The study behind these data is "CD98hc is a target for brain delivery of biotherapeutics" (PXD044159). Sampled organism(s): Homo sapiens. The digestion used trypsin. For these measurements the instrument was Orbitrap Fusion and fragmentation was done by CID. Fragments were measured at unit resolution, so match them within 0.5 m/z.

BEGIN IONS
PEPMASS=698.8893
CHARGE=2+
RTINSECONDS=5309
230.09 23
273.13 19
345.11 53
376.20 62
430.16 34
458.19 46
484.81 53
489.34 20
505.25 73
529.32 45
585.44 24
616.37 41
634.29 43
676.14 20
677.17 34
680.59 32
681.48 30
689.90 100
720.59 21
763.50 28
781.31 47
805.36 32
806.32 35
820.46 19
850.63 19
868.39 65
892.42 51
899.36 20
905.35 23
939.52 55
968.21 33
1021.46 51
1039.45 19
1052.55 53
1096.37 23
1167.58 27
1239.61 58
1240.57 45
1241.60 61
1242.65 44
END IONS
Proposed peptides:
  [TMT6plex]-DLASFEEK[TMT6plex] (confidence 99%)
Mods: a TMT 6/10/11-plex tag on the N-terminus and a TMT 6/10/11-plex tag on K8
Molecular formula: C57[13C]8H103N11[15N]2O20
Precursor error: -0.8 ppm
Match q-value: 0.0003
Residues the ladder does not order: none
Peak identities: 376.20 = y1, 505.25 = y2, 634.29 = y3, 781.31 = y4, 868.39 = y5, 939.52 = y6, 1052.55 = y7, 345.11 = b1, 458.19 = b2, 529.32 = b3, 616.37 = b4, 763.50 = b5, 892.42 = b6, 1021.46 = b7, 430.16 = a2, 689.90 = precursor-H2O++